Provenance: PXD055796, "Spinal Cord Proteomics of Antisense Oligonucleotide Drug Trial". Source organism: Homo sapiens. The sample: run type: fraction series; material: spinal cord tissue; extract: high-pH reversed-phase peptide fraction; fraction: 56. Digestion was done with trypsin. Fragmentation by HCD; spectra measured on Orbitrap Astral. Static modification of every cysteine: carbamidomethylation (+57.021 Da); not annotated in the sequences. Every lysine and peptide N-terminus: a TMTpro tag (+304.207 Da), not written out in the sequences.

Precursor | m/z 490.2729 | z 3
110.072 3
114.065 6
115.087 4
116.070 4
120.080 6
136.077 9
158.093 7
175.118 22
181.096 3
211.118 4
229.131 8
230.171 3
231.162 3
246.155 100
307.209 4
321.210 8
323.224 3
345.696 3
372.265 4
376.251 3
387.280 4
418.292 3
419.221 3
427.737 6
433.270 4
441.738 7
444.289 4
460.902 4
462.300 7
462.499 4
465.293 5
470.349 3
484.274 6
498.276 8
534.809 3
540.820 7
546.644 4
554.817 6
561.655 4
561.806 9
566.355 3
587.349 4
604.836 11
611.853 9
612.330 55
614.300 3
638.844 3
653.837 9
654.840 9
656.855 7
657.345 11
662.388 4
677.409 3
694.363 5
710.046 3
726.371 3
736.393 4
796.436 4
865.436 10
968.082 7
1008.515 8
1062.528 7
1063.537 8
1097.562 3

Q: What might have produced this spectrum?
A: {"RYEEILDAR": "secure, 99%"}

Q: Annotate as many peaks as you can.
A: 136.077 = Imm-Y; 158.093 = y1-NH3; 175.118 = y1; 181.096 = y3++; 229.131 = y2-NH3; 231.162 = b1++; 246.155 = y2; 441.738 = b4++; 498.276 = b5++; 554.817 = b6++; 587.349 = y5; 612.330 = b7++; 638.844 = b8-H2O++; 736.393 = b3-NH3; 865.436 = b4-NH3

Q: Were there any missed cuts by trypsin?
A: n = 1; after R1.